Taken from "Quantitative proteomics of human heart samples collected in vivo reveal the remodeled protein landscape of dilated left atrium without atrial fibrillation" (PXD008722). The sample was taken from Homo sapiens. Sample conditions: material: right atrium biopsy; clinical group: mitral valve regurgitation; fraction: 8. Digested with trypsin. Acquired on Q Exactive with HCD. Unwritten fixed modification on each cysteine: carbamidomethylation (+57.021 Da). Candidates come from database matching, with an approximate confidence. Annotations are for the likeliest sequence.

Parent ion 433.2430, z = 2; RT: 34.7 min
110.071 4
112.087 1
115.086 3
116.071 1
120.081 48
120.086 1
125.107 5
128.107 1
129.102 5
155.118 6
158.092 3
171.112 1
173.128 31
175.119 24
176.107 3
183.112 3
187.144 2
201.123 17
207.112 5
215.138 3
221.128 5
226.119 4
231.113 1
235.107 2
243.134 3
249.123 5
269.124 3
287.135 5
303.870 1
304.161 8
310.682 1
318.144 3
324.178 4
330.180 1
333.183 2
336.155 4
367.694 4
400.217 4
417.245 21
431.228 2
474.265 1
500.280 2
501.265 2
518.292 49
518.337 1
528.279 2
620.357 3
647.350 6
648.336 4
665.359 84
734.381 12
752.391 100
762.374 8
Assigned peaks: y1 +R (175.119); y2 +E (304.161); y3 +L (417.245); y4 +T (518.292); y5 +F (665.359); y5^2+ (333.183); y6 +S (752.391); b2 +LS (201.123); y1-17 (158.092); y2-17 (287.135); y3-17 (400.217); y4-18 (500.280); y4-17 (501.265); y5-18 (647.350); y5-17 (648.336); y5-18^2+ (324.178); y6-18 (734.381); y6-18^2+ (367.694); b2-18 (183.112); b3-18 (330.180); b4-18 (431.228); a2 (173.128); internal-TL-28 (187.144); internal-SF-28 (207.112); internal-TL (215.138); internal-FT-28 (221.128); internal-FT-18 (231.113); internal-SF (235.107); internal-LE (243.134); internal-FT (249.123); internal-SFT-18 (318.144); internal-SFT (336.155); immonium R-17 (112.087); immonium F (120.081)
Potential peptides:
  LSFTLER (very high)
Modified residues: none; Share of listed intensity explained: 89%; Bonds covered: 6 of 6; From protein: Striated muscle preferentially expressed protein kinase (SPEG, Q15772); Organism: Homo sapiens; Neutral mass: 864.471 Da; Order not shown by the fragments: none